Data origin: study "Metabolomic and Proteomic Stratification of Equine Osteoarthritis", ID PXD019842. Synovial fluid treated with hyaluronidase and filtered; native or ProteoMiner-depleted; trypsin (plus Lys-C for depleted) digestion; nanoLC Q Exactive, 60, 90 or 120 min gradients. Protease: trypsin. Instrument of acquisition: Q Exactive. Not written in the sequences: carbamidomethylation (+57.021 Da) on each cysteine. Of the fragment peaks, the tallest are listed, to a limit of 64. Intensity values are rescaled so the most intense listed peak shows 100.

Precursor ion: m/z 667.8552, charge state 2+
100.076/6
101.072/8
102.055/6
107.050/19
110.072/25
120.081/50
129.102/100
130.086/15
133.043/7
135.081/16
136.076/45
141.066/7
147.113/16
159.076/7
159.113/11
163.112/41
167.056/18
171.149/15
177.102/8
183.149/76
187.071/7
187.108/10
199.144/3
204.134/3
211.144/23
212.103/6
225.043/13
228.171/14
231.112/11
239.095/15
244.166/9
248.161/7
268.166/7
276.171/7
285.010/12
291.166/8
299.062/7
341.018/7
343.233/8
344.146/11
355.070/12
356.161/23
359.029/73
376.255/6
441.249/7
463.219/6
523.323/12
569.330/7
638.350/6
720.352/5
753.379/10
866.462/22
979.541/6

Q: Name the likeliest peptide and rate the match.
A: [-17.0265]-QFPILDDFKTK
Match confidence: very strong, 99%

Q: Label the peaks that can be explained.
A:
147.113  y1+
248.161  y2+
376.255  y3+
523.323  y4+
638.350  y5+
753.379  y6+
866.462  y7+
979.541  y8+
356.161  b3+
129.102  y1-H2O+
130.086  y1-NH3+
231.112  a2+
344.146  int. LDD
101.072  imm. Q
120.081  imm. F

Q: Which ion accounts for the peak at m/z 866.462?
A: m/z 866.462 corresponds to y7+, i.e. the last 7 residues (LDDFKTK), charge 1+.